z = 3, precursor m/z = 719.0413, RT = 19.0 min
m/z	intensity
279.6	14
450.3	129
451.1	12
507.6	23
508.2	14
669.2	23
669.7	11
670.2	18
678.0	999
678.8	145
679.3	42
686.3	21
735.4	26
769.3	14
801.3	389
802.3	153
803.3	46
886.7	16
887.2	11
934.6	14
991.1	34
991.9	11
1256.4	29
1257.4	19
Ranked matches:
1. IIRSSEDPNEDIVERNIR - 99%
Molecular formula: C89H151N29O33
Calculated monoisotopic mass: 2154.1029 Da
Precursor mass error: -0.4 ppm
Bonds covered: 5 of 17
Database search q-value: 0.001
From protein: Immunoglobulin J chain (JCHAIN, P01591)
Position in protein: 44-61
Neutral mass: 2154.102 Da
Order not shown by the fragments: I1-E6, P8-E10, I12-I17
Explained peaks: y8 2+ = 507.6 | y11 2+ +PNE = 678.0 | y12 2+ +D = 735.4 | b6 = 686.3 | b7 +D = 801.3 | b11 = 1256.4 | b17 2+ = 991.1 | b7 isotope = 802.3

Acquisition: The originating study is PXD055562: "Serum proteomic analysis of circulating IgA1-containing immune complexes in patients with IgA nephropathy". Sample origin: Homo sapiens. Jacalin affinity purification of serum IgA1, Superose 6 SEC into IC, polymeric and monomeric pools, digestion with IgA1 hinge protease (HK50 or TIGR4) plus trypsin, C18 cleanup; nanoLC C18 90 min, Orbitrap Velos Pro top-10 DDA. Peptides were generated by digestion with trypsin. Instrument of acquisition: LTQ Orbitrap Velos. Low-resolution MS/MS; allow 0.5 m/z on fragment masses.